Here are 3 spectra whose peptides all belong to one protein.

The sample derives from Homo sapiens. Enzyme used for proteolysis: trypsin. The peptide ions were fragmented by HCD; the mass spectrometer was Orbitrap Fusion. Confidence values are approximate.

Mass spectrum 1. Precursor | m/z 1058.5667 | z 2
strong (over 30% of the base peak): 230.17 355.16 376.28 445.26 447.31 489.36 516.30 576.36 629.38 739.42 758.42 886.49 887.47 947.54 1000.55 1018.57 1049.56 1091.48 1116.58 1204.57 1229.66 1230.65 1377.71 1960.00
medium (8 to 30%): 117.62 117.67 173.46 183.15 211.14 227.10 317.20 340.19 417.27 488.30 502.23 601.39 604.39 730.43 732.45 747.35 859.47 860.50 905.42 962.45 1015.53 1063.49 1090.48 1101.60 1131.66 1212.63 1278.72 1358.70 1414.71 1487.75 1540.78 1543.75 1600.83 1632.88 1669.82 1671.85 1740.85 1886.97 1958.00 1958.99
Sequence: (tmt)-SQALEELTEFYEAK(tmt) (99%)
Assigned peaks:
376.28 → y(1)
447.31 → y(2)
576.36 → y(3)
739.42 → y(4)
886.49 → y(5)
1015.53 → y(6)
1116.58 → y(7)
1229.66 → y(8)
1358.70 → y(9)
1487.75 → y(10)
1600.83 → y(11)
317.20 → b(1)
445.26 → b(2)
516.30 → b(3)
629.38 → b(4)
758.42 → b(5)
887.47 → b(6)
1000.55 → b(7)
1101.60 → b(8)
1230.65 → b(9)
1377.71 → b(10)
1540.78 → b(11)
1669.82 → b(12)
1740.85 → b(13)
1212.63 → b(9)-H2O
417.27 → a(2)
488.30 → a(3)
601.39 → a(4)
730.43 → a(5)
859.47 → a(6)
1049.56 → p-H2O²⁺
230.17 → tag ion

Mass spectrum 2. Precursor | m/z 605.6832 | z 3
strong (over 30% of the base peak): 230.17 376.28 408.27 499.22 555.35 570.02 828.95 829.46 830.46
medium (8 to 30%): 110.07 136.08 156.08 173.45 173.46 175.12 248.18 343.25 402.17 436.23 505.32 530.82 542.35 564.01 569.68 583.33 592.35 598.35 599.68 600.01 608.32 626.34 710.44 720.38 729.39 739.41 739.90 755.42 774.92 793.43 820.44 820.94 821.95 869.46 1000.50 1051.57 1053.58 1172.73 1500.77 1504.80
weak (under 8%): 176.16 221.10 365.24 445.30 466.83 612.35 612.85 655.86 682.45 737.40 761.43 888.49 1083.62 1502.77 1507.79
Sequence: (tmt)-LK(tmt)DMNYSEK(tmt) (99%)
Assigned peaks:
376.28 → y(1)
505.32 → y(2)
592.35 → y(3)
755.42 → y(4)
869.46 → y(5)
1000.50 → y(6)
343.25 → b(1)
408.27 → b(3)²⁺
530.82 → b(5)²⁺
612.35 → b(6)²⁺
655.86 → b(7)²⁺
720.38 → b(8)²⁺
737.40 → y(4)-H2O
599.68 → p-H2O³⁺
600.01 → p-NH3³⁺
136.08 → Imm-Y
230.17 → tag ion
612.85 → b(6)²⁺ iso1

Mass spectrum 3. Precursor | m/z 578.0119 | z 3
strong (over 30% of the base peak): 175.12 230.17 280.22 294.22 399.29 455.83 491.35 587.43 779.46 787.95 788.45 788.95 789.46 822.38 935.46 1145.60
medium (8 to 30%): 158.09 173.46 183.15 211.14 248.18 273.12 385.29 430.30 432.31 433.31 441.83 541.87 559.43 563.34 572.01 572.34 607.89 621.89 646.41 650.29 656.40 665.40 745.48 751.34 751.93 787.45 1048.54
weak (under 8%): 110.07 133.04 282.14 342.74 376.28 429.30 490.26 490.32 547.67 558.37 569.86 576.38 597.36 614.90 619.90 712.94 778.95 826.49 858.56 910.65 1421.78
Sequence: (tmt)-K(tmt)PLIATC(cam)SLDR (99%)
Assigned peaks:
175.12 → y(1)
490.26 → y(4)
650.29 → y(5)
751.34 → y(6)
822.38 → y(7)
935.46 → y(8)
1048.54 → y(9)
1145.60 → y(10)
587.43 → b(1)
294.22 → b(1)²⁺
342.74 → b(2)²⁺
399.29 → b(3)²⁺
910.65 → b(4)
455.83 → b(4)²⁺
491.35 → b(5)²⁺
541.87 → b(6)²⁺
621.89 → b(7)²⁺
665.40 → b(8)²⁺
779.46 → b(10)²⁺
158.09 → y(1)-NH3
273.12 → y(2)-NH3
656.40 → b(8)-H2O²⁺
712.94 → b(9)-H2O²⁺
559.43 → a(1)
572.01 → p-H2O³⁺
572.34 → p-NH3³⁺
183.15 → internal-PL-CO
211.14 → internal-PL
133.04 → Imm-C(cam)
230.17 → tag ion

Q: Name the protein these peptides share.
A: Cilia- and flagella-associated protein 57 (CFAP57, Q96MR6).

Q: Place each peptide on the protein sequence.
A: KPLIATCSLDR (401-411), LKDMNYSEK (721-729), SQALEELTEFYEAK (821-834).

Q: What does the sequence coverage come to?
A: 3% of the sequence (34 out of 1250 residues).